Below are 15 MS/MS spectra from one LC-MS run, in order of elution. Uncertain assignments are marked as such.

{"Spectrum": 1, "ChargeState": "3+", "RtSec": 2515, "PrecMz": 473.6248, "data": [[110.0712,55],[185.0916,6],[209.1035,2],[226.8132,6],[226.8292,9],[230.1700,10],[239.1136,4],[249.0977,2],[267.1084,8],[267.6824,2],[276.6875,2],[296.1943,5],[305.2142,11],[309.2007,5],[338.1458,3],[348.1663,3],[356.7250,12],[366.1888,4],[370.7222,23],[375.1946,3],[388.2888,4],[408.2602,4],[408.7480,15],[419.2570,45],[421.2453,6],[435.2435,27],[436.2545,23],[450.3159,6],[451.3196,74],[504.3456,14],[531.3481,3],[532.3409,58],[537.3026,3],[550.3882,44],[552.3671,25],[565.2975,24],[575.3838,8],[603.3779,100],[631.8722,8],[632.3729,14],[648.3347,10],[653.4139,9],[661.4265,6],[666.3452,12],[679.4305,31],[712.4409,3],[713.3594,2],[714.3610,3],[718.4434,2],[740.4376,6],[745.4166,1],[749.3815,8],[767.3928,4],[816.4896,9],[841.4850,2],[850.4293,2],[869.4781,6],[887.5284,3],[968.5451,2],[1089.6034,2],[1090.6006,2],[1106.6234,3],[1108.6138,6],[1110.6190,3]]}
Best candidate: [+304.2071]-NIAHQ[+0.9840]VK[+304.2071] [0.99]
What each peak is: imm. H = 110.0712 | internal-AH = 209.1035 | internal-HQ[+0.9840]-CO = 239.1136 | internal-HQ[+0.9840] = 267.1084 | cleaved tag = 305.2142 | internal-AHQ[+0.9840] = 338.1458 | b4 2+ = 370.7222 | y4 2+ = 408.7480 | b1 = 419.2570 | b5 2+ = 435.2435 | y1 = 451.3196 | a2 = 504.3456 | b2 = 532.3409 | y2 = 550.3882 | a3 = 575.3838 | b3 = 603.3779 | y3 = 679.4305 | a4 = 712.4409 | b4 = 740.4376 | y4 = 816.4896 | a5 = 841.4850 | b5 = 869.4781 | y5 = 887.5284 | b6 = 968.5451

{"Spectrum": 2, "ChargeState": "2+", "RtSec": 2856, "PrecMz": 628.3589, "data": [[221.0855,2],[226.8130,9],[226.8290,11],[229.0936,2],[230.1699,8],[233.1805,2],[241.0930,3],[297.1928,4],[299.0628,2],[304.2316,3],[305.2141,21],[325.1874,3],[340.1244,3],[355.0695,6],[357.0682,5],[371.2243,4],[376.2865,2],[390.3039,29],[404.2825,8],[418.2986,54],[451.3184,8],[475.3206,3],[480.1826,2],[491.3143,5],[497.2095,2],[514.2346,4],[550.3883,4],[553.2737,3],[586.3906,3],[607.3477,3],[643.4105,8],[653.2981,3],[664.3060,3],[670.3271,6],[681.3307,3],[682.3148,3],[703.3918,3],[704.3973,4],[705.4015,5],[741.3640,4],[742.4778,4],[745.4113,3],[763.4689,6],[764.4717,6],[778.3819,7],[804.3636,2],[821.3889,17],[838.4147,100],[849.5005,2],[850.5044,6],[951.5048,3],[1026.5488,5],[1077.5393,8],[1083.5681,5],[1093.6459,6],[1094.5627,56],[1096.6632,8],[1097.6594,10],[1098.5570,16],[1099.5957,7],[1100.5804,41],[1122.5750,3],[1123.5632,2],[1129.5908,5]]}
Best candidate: [+304.2071]-IPAGVGN[-17.0265]GQR [0.30]; [+304.2071]-IPAGVGNGQ[-17.0265]R [0.15]
The site of the modification is ambiguous.
What each peak is, assuming the first: cleaved tag = 305.2141 | internal-PAGV = 325.1874 | internal-GN[-17.0265]GQ = 340.1244 | a1 = 390.3039 | b1 = 418.2986 | y5-NH3 = 497.2095 | y5 = 514.2346 | b3 = 586.3906 | b4 = 643.4105 | y7-NH3 = 653.2981 | y7 = 670.3271 | y8 = 741.3640 | b5 = 742.4778 | y9-NH3 = 821.3889 | y9 = 838.4147

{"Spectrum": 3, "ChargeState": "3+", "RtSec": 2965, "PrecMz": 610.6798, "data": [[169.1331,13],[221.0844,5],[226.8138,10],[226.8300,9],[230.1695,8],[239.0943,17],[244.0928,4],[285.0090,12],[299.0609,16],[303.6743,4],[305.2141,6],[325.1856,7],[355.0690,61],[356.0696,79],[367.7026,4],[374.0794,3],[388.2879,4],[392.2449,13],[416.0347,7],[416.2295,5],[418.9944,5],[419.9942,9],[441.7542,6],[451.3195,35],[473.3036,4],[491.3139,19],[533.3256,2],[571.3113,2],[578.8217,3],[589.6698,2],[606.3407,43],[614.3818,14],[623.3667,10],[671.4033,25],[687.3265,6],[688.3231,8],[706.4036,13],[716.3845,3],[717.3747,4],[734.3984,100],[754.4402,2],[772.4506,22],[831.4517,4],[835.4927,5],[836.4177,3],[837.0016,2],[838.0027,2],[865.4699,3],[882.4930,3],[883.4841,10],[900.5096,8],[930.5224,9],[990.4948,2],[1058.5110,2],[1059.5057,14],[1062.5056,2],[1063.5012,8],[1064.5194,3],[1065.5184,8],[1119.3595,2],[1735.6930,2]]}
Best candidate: [+304.2071]-SVDQPVQTGYK[+304.2071] [0.99]
What each peak is: internal-DQ = 244.0928 | cleaved tag = 305.2141 | internal-QPV = 325.1856 | b1 = 392.2449 | y5-H2O 2+ = 441.7542 | y1 = 451.3195 | b2-H2O = 473.3036 | b2 = 491.3139 | b3 = 606.3407 | y2 = 614.3818 | y3 = 671.4033 | a4 = 706.4036 | b4-H2O = 716.3845 | b4-NH3 = 717.3747 | b4 = 734.3984 | y4-H2O = 754.4402 | y4 = 772.4506 | b5 = 831.4517 | y5-H2O = 882.4930 | y5-NH3 = 883.4841 | y5 = 900.5096 | b6 = 930.5224

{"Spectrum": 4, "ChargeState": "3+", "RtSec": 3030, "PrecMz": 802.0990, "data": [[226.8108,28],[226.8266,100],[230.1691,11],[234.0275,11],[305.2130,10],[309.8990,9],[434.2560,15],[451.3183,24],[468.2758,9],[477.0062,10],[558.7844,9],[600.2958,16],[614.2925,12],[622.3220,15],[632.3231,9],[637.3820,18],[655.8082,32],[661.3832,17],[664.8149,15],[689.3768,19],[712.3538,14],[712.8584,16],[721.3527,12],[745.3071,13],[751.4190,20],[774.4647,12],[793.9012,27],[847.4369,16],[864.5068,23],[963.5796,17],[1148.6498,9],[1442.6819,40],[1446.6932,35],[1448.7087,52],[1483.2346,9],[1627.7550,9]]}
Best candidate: [+304.2071]-YQGGHN[+0.9840]AGHTLVINGEK[+304.2071] [0.85]
What each peak is: cleaved tag = 305.2130 | y1 = 451.3183 | b1 = 468.2758 | b9 2+ = 614.2925 | y3 = 637.3820 | b10-H2O 2+ = 655.8082 | b10 2+ = 664.8149 | b11-H2O 2+ = 712.3538 | b11-H2O 2+ isotope = 712.8584 | b11 2+ = 721.3527 | y4 = 751.4190 | b5 = 847.4369 | y5 = 864.5068 | y6 = 963.5796

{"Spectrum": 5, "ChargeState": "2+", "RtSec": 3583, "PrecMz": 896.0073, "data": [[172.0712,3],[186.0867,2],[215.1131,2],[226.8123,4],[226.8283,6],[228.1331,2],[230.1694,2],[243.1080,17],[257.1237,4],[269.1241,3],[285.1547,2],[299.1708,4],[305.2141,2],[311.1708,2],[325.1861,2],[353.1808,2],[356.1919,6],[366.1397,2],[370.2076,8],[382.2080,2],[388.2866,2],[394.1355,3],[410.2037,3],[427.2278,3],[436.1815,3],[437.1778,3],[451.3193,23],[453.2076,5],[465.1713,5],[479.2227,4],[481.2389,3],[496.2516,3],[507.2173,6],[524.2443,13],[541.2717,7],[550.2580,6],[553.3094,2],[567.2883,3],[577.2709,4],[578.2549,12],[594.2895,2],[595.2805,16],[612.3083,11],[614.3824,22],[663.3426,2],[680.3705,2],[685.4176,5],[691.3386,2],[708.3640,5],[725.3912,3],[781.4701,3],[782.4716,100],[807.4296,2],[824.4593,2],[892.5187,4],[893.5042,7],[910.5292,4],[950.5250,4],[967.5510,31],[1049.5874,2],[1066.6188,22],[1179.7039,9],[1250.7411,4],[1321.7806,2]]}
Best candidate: NGALNAAIVGQPAYK[+304.2071] [0.99]
What each peak is: b2 = 172.0712 | internal-NA = 186.0867 | a3 = 215.1131 | internal-LN = 228.1331 | b3 = 243.1080 | internal-NAA = 257.1237 | internal-VGQ = 285.1547 | internal-ALN = 299.1708 | cleaved tag = 305.2141 | b4 = 356.1919 | internal-ALNA = 370.2076 | internal-VGQP = 382.2080 | y1 = 451.3193 | b5-NH3 = 453.2076 | b6-NH3 = 524.2443 | b6 = 541.2717 | b7-NH3 = 595.2805 | b7 = 612.3083 | y2 = 614.3824 | y3 = 685.4176 | b8-NH3 = 708.3640 | b8 = 725.3912 | y4 = 782.4716 | b9-NH3 = 807.4296 | b9 = 824.4593 | y5-NH3 = 893.5042 | y5 = 910.5292 | y6-NH3 = 950.5250 | y6 = 967.5510 | y7-NH3 = 1049.5874 | y7 = 1066.6188 | y8 = 1179.7039 | y9 = 1250.7411 | y10 = 1321.7806

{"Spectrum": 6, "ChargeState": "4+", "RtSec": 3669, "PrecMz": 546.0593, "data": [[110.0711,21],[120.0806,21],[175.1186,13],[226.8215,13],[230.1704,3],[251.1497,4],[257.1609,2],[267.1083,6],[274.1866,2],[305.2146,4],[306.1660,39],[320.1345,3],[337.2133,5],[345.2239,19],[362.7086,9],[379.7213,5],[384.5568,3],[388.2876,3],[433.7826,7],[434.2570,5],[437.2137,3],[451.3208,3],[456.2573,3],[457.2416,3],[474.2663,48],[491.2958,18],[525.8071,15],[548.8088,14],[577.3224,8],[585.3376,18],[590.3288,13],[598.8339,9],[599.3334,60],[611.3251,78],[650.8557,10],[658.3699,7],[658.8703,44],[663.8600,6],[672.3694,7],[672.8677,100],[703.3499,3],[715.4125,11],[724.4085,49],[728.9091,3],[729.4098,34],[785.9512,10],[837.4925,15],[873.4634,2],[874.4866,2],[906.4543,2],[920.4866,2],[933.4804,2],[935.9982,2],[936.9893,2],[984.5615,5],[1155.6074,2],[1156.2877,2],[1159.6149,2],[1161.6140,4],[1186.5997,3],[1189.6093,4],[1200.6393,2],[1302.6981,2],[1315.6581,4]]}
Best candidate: [+304.2071]-EK[+304.2071]DS[+27.9949]TFIIHEAVR [0.85]; [+304.2071]-EK[+304.2071]DST[+27.9949]FIIHEAVR [0.05]
The site of the modification is ambiguous.
What each peak is, assuming the first: imm. H = 110.0711 | imm. F = 120.0806 | y1 = 175.1186 | internal-IH = 251.1497 | y2-NH3 = 257.1609 | internal-HE = 267.1083 | y2 = 274.1866 | cleaved tag = 305.2146 | y5 2+ = 306.1660 | y3 = 345.2239 | y6 2+ = 362.7086 | b2 2+ = 433.7826 | b1 = 434.2570 | internal-HEAV = 437.2137 | y4-H2O = 456.2573 | y4-NH3 = 457.2416 | y4 = 474.2663 | b3 2+ = 491.2958 | b4 2+ = 548.8088 | b5-H2O 2+ = 590.3288 | b5 2+ = 599.3334 | y5 = 611.3251 | b6-H2O 2+ = 663.8600 | b6 2+ = 672.8677 | y6 = 724.4085 | b7 2+ = 729.4098 | b8 2+ = 785.9512 | y7 = 837.4925 | y12 2+ = 874.4866 | y8 = 984.5615 | y10 = 1200.6393 | y11 = 1315.6581

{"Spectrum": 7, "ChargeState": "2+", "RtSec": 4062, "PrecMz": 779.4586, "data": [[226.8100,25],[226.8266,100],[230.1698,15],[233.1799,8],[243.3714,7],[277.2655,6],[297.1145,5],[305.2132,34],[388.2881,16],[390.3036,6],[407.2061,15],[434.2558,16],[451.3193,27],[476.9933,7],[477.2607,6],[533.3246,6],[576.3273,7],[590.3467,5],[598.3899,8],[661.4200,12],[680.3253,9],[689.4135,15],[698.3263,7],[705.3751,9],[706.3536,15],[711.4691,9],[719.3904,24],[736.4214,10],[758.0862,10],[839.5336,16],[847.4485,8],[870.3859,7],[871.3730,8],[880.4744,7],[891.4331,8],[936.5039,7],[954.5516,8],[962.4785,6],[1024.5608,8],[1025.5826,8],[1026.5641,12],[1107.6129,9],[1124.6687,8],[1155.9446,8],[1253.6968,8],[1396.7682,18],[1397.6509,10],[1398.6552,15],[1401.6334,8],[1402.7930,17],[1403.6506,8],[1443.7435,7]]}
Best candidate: [+304.2071]-EGLN[+0.9840]QIFK[+304.2071] [0.50]; [+304.2071]-EGLN[+0.9840]QLFK[+304.2071] [0.50]
The sequence fits with Ile and with Leu.
What each peak is, assuming the first: cleaved tag = 305.2132 | b1 = 434.2558 | y1 = 451.3193 | y2 = 598.3899 | y3 = 711.4691 | b4 = 719.3904 | y4 = 839.5336 | b5 = 847.4485 | y5 = 954.5516 | b7 = 1107.6129 | y7 = 1124.6687

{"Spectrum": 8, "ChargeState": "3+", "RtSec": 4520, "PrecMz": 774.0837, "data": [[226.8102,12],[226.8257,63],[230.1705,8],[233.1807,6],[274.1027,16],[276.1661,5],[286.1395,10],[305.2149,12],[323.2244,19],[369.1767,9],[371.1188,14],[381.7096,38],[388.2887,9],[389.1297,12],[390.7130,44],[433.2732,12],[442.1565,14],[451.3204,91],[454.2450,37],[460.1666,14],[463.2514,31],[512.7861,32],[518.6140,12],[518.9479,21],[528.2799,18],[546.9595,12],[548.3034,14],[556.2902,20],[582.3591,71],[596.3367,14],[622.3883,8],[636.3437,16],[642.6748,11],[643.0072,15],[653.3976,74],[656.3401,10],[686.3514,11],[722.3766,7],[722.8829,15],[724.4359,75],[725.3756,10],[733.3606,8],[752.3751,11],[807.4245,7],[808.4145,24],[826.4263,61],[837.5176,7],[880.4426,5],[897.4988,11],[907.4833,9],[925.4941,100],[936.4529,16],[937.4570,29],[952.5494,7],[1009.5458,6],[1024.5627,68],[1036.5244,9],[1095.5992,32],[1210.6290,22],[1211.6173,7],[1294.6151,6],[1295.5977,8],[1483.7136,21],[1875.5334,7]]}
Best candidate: [+304.2071]-QYT[+27.9949]TVVADTGDIAAMK[+304.2071] [0.85]
What each peak is: internal-DTG = 274.1027 | internal-VAD = 286.1395 | cleaved tag = 305.2149 | internal-DTGD = 389.1297 | b1 = 433.2732 | y1 = 451.3204 | y2 = 582.3591 | b2 = 596.3367 | y3 = 653.3976 | y4 = 724.4359 | b3 = 725.3756 | b4-H2O = 808.4145 | b4 = 826.4263 | y5 = 837.5176 | a5 = 897.4988 | b5-H2O = 907.4833 | b5 = 925.4941 | y6 = 952.5494 | b6 = 1024.5627 | b7 = 1095.5992 | b8 = 1210.6290 | b11 = 1483.7136

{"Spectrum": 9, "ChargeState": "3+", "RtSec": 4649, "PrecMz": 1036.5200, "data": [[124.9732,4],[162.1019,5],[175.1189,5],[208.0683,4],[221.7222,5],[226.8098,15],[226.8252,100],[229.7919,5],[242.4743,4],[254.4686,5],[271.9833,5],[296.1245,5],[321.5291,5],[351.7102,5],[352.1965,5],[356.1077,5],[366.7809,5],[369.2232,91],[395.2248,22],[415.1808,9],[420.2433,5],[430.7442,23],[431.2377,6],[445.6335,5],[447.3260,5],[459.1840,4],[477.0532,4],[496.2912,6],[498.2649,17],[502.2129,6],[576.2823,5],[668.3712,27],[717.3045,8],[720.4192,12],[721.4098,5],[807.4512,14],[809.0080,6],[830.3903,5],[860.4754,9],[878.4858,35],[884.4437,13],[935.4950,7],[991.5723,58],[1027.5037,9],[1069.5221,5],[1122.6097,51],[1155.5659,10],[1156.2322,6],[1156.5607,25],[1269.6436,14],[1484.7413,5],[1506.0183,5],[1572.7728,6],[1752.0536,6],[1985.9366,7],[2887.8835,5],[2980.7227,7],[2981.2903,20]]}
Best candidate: [+304.2071]-NSTLSALMPSETSSQISNATN[+0.9840]GIEPPR [0.98]
What each peak is: y1 = 175.1189 | y3-NH3 = 352.1965 | y3 = 369.2232 | internal-PSET = 415.1808 | y4 = 498.2649 | internal-PSETS = 502.2129 | y6 = 668.3712 | b4 = 720.4192 | b5 = 807.4512 | b6-H2O = 860.4754 | b6 = 878.4858 | y8 = 884.4437 | b7 = 991.5723 | y10 = 1069.5221 | b8 = 1122.6097 | y11 = 1156.5607 | y12 = 1269.6436 | y14 = 1484.7413 | y19 = 1985.9366

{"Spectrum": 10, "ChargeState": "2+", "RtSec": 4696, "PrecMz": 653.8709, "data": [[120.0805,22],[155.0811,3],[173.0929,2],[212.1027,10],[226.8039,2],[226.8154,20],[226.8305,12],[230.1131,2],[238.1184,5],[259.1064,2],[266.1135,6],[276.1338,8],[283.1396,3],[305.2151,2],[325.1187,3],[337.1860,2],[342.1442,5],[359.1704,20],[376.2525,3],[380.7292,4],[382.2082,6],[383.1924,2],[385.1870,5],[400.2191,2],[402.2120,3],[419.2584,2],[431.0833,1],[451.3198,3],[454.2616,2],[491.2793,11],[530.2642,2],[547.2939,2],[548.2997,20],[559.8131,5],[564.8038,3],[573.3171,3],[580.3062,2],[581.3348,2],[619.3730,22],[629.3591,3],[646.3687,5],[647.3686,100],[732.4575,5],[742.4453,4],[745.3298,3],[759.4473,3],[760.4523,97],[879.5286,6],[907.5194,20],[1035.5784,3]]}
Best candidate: [+304.2071]-ADGVIFQT[-18.0106]AV [0.90]
What each peak is: imm. F = 120.0805 | internal-T[-18.0106]A = 155.0811 | internal-QT[-18.0106] = 212.1027 | internal-FQ = 276.1338 | internal-QT[-18.0106]A = 283.1396 | cleaved tag = 305.2151 | internal-FQT[-18.0106] = 359.1704 | b1 = 376.2525 | y4-H2O = 382.2082 | y4-NH3 = 383.1924 | y4 = 400.2191 | b2 = 491.2793 | y5-NH3 = 530.2642 | b3 = 548.2997 | a4 = 619.3730 | b4-H2O = 629.3591 | b4 = 647.3686 | a5 = 732.4575 | b5-H2O = 742.4453 | y7 = 759.4473 | b5 = 760.4523 | a6 = 879.5286 | b6 = 907.5194 | b7 = 1035.5784

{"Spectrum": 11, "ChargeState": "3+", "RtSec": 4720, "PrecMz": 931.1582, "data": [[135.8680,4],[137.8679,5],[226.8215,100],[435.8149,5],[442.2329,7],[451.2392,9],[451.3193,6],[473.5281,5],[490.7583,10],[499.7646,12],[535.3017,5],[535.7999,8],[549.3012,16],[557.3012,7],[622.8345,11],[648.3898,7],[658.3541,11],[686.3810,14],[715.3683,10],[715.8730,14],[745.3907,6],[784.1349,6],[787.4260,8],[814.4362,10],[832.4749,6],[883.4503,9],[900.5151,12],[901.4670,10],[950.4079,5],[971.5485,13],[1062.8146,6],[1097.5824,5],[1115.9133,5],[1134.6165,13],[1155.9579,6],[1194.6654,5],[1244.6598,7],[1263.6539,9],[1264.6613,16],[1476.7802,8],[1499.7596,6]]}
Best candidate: [+304.2071]-HDTGVSPVFAGGVEYAITPEIATR [0.99]
What each peak is: b6-H2O 2+ = 442.2329 | b6 2+ = 451.2392 | b7-H2O 2+ = 490.7583 | b7 2+ = 499.7646 | b8 2+ = 549.3012 | b2 = 557.3012 | b9 2+ = 622.8345 | b3 = 658.3541 | y6 = 686.3810 | b4 = 715.3683 | y7 = 787.4260 | b5 = 814.4362 | b6-H2O = 883.4503 | y8 = 900.5151 | b6 = 901.4670 | y9 = 971.5485 | b8 = 1097.5824 | y10 = 1134.6165 | b9 = 1244.6598 | y11 = 1263.6539 | y14 = 1476.7802

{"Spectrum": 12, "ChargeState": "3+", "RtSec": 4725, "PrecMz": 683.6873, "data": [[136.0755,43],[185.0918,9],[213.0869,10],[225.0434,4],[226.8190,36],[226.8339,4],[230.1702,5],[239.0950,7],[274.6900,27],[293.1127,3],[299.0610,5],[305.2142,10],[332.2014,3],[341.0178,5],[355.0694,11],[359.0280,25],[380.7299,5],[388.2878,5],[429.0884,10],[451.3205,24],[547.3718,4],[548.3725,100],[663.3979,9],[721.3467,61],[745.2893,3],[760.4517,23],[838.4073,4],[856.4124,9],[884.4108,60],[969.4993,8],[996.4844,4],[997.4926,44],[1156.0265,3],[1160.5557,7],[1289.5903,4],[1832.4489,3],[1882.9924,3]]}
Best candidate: [+304.2071]-S[+27.9949]WDYLYEPDPK[+304.2071] [0.85]
What each peak is: imm. Y = 136.0755 | internal-PD-CO = 185.0918 | internal-PD = 213.0869 | y2 2+ = 274.6900 | internal-YE = 293.1127 | cleaved tag = 305.2142 | y3 2+ = 332.2014 | y4 2+ = 380.7299 | y1 = 451.3205 | y2 = 548.3725 | y3 = 663.3979 | b3 = 721.3467 | y4 = 760.4517 | a4 = 856.4124 | b4 = 884.4108 | a5 = 969.4993 | b5 = 997.4926 | b6 = 1160.5557 | b7 = 1289.5903

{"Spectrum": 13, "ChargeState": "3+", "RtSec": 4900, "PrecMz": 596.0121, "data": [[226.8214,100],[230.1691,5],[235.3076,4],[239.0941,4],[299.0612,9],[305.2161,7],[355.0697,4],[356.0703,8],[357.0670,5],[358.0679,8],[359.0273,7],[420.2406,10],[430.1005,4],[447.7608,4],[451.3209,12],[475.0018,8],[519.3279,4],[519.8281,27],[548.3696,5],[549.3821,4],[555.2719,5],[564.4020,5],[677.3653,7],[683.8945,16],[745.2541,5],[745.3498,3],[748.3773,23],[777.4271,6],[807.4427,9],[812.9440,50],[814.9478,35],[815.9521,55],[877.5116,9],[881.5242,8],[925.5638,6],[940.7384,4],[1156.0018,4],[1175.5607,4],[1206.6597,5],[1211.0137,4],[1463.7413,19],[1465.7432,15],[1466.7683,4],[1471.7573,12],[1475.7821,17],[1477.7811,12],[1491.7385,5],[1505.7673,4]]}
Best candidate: [+304.2071]-DVNDLPELLK[+304.2071] + a sodium ion in place of a proton (+21.982 Da) (site open) [0.90]
What each peak is: cleaved tag = 305.2161 | b1 = 420.2406 | y1 = 451.3209 | y6 2+ = 519.8281 | y2 = 564.4020 | y9 2+ = 683.8945 | b4 = 748.3773 | y5 = 925.5638

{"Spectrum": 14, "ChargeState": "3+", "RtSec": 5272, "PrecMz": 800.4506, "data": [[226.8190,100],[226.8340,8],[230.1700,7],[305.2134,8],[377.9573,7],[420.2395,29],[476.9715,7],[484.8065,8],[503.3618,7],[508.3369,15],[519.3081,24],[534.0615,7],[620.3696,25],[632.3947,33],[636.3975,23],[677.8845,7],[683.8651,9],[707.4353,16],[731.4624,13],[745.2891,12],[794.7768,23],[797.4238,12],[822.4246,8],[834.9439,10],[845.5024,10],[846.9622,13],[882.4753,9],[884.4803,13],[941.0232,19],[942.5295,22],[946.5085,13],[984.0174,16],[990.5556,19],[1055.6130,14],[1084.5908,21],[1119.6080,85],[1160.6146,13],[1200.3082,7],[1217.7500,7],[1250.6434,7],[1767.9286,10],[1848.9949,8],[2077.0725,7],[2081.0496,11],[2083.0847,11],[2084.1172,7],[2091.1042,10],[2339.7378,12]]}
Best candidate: no peptide assigned

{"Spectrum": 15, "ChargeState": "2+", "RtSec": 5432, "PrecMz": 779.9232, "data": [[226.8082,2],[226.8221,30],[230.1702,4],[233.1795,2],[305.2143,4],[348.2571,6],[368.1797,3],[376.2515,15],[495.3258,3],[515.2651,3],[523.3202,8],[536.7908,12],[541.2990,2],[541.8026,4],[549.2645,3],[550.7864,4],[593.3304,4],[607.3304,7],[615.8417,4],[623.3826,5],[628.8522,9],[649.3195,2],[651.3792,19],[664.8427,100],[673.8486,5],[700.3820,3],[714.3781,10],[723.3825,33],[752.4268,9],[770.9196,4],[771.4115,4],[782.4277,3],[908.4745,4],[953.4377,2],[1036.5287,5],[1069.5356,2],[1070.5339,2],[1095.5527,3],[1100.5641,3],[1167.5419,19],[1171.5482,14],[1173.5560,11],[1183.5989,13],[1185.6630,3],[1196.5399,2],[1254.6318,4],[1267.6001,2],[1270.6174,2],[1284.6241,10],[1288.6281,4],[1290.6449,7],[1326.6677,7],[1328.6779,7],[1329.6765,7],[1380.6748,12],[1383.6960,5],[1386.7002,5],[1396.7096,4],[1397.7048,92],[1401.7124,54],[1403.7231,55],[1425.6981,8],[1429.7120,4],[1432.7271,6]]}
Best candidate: [+304.2071]-AFQELNAIDVL with a sodium ion in place of a proton (+21.982 Da) (unlocalised) [0.40]
What each peak is: cleaved tag = 305.2143 | a1 = 348.2571 | b1 = 376.2515 | a2 = 495.3258 | b2 = 523.3202 | a3 = 623.3826 | b3 = 651.3792 | precursor-H2O 2+ = 770.9196 | precursor-NH3 2+ = 771.4115 | y8 = 908.4745 | y9 = 1036.5287 | b7 = 1100.5641 | y10 = 1183.5989 | b9 = 1328.6779 | b9 isotope = 1329.6765

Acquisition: Cleavage enzyme: trypsin. These spectra were measured on Orbitrap Fusion Lumos.